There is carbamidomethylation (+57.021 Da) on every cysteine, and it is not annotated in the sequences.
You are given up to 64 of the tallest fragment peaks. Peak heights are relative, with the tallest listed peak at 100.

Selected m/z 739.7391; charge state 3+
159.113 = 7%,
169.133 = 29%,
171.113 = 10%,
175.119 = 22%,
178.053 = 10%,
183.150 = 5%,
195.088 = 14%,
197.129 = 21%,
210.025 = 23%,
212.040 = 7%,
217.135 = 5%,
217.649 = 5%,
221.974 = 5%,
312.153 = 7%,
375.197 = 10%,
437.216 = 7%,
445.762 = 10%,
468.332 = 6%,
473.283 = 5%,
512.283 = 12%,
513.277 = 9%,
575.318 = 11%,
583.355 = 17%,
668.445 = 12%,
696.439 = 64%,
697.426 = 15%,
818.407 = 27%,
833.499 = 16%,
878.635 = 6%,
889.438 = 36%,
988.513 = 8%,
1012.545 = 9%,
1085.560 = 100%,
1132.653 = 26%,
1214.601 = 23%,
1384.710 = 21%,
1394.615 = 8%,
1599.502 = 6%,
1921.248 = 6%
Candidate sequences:
  RELALLHGLEPVANETVAER | 0.99
Modifications: none
Calculated mass: 2216.1913 Da
Matched intensity: 75%
Neutral mass: 2216.195 Da
Residues the ladder does not order: R1-L5, N14-E15, T16-V17, A18-E19
Labelled peaks:
y1	175.12
y3	375.20
y5	575.32
y7	818.41
y8	889.44
y9	988.51
y10	1085.56
y11	1214.60
y13	1384.71
b5	583.36
b6	696.44
b7	833.50
b8^2+	445.76
b10	1132.65
a6	668.45
int(PV-CO)	169.13
int(GL)	171.11
int(HG)	195.09
int(PV)	197.13
int(HGLE)	437.22

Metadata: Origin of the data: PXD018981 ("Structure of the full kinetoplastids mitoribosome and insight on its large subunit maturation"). Organisms in this study: Leishmania tarentolae and Trypanosoma cruzi cruzi. Digestion protease: trypsin. The peptide ions were fragmented by HCD; the mass spectrometer was Q Exactive.